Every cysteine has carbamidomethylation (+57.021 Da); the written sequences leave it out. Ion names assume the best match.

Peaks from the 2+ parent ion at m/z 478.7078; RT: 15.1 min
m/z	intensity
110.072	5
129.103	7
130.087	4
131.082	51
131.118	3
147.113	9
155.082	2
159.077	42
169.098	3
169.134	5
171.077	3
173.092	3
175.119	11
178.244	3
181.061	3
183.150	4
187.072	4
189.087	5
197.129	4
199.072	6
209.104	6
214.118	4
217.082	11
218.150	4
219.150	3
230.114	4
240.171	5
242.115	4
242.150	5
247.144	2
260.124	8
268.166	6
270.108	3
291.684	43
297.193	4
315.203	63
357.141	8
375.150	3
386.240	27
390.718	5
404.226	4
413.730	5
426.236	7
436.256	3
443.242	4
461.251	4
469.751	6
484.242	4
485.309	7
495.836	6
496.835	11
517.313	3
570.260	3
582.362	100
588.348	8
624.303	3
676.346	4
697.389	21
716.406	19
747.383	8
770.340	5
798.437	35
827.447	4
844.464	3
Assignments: -
Best candidate: unidentified
Observed mass: 955.401 Da

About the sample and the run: organism=Moorella thermoacetica ATCC 39073. Sample details: strain: ATCC 39073. Digestion: trypsin. Measured on Orbitrap Fusion Lumos (HCD).